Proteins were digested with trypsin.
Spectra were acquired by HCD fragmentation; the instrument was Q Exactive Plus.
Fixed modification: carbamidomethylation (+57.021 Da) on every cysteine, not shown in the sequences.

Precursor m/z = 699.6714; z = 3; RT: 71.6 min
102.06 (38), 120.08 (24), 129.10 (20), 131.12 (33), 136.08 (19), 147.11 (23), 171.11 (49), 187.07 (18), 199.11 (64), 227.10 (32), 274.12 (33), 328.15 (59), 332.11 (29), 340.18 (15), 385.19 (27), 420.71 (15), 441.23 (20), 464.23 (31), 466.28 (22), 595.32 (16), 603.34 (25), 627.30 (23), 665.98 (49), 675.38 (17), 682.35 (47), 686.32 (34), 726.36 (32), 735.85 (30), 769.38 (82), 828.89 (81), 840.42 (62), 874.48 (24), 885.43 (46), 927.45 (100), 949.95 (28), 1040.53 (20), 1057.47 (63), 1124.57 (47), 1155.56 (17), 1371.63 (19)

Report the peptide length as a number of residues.
Length: 19 residues.

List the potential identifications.
TPELGEVSEDLSASSEYRK
Match probability: 0.99
Alternatives: none

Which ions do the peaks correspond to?
y1 +K (147.11), y3 +YR (466.28), y5 +SE (682.35), y6 +S (769.38), y6²⁺ (385.19), y7 +A (840.42), y7²⁺ (420.71), y8 +S (927.45), y8²⁺ (464.23), y9 +L (1040.53), y10 +D (1155.56), y12 +SE (1371.63), y12²⁺ (686.32), y13²⁺ +V (735.85), y15²⁺ +GE (828.89), y16²⁺ +L (885.43), y17²⁺ +E (949.95), y18³⁺ +P (665.98), b2 +TP (199.11), b3 +E (328.15), b4 +L (441.23), b6 +GE (627.30), b7 +V (726.36), b10 +SED (1057.47), y1-H2O (129.10), a2 (171.11), GE internal (187.07), PE internal (227.10), SED internal (332.11), PEL internal (340.18), imm E (102.06), imm Y (136.08)